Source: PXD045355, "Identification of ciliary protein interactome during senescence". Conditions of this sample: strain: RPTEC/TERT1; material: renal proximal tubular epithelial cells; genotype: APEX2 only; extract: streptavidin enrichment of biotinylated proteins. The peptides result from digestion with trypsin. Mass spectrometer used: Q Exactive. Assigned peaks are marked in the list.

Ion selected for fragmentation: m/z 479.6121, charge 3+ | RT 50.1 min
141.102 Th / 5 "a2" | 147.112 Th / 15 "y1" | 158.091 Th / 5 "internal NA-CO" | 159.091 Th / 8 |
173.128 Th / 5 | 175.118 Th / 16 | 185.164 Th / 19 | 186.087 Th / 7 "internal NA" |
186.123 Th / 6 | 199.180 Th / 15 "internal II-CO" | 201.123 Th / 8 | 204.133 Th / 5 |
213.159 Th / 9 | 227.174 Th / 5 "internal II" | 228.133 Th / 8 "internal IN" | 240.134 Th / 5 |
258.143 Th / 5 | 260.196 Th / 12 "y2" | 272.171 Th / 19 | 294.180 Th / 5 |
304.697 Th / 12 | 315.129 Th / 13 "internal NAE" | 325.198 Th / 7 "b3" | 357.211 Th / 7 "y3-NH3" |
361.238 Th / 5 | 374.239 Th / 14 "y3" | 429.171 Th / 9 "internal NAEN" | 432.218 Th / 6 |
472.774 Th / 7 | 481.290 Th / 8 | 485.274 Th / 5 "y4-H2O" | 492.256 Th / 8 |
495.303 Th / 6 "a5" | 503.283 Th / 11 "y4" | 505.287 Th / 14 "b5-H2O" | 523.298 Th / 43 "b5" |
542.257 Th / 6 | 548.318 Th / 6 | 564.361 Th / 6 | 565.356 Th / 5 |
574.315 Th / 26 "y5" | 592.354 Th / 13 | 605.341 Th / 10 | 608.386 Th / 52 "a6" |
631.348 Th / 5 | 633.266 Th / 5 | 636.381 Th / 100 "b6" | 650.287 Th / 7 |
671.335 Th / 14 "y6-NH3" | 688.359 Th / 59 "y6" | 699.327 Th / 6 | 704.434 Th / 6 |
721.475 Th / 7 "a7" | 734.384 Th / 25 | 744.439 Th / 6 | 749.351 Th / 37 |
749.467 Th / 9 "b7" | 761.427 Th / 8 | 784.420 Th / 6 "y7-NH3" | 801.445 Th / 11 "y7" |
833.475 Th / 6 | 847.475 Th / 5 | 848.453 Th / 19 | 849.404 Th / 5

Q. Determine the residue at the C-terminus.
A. Lysine, written K.

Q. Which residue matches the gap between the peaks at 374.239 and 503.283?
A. With a residue mass of 129.043, glutamate (E) matches the gap of 129.044.

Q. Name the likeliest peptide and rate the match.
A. APRPTIINAENLK
Chance of being right: 0.99

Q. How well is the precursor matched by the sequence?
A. That is an error of -0.2 ppm, since the calculated m/z is 479.6122.

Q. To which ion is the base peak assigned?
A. m/z 636.381 is identified as b6, representing the first 6 residues (APRPTI), charge 1+.